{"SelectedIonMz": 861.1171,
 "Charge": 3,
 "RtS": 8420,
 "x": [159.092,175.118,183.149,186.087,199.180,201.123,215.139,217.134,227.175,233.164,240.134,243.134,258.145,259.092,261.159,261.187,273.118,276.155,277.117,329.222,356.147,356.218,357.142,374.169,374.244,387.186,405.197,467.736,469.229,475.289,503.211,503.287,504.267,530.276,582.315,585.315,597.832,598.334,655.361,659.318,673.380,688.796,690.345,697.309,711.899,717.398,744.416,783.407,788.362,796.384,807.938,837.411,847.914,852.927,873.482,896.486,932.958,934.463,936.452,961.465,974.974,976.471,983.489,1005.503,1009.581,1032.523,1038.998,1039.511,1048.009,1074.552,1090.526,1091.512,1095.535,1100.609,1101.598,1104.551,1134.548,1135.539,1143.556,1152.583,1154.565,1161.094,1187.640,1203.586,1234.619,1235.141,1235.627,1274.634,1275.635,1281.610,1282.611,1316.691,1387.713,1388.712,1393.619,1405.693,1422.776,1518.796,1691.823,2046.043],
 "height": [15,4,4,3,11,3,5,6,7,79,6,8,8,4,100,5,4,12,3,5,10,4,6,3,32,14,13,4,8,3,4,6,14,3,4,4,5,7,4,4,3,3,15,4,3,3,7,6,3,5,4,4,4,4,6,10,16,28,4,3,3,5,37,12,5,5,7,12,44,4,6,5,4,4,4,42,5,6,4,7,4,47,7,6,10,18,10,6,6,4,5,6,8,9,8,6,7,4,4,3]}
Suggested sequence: IFLLETGLREQFEAPFWVEEK
Chance of being right: 99%
Modifications: none; Molecular formula: C123H181N27O34; Calculated monoisotopic mass: 2580.3264 Da; Protein: RNA ligase (aq_1106, O67191); Organism: Aquifex aeolicus; Precursor neutral mass: 2580.329 Da
Peak annotations: 276.16: y2, 405.20: y3, 504.27: y4, 690.35: y5, 837.41: y6, 934.46: y7, 467.74: y7++, 1005.50: y8, 1134.55: y9, 1281.61: y10, 847.91: y13++, 932.96: y15++, 983.49: y16++, 1048.01: y17++, 1104.55: y18++, 1161.09: y19++, 1234.62: y20++, 261.16: b2, 374.24: b3, 258.15: y2-H2O, 387.19: y3-H2O, 974.97: y16-NH3++, 1039.00: y17-H2O++, 1095.54: y18-H2O++, 1152.58: y19-NH3++, 233.16: a2, 199.18: LL-CO internal, 215.14: LE-CO internal, 227.18: LL internal, 243.13: LE internal, 259.09: EE internal, 277.12: FE internal, 356.22: LLE internal, 503.29: FLLE internal, 530.28: PFWV internal, 659.32: PFWVE internal, 788.36: PFWVEE internal, 159.09: imm W, 1282.61: y10 isotope

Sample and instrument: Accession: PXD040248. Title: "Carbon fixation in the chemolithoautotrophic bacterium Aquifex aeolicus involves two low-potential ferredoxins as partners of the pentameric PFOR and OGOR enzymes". This one is from Aquifex aeolicus. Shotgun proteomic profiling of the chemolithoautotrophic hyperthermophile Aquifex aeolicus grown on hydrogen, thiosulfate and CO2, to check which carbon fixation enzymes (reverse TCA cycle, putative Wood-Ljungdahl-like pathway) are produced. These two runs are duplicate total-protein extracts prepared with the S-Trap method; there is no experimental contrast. Experimental condition: strain: VF5; material: cells; medium: SME mineral medium with H2/CO2 and thiosulfate; time: late exponential phase; extract: soluble fraction. The peptides come from proteins digested with trypsin. Instrument used: Q Exactive. Fragmentation used: HCD.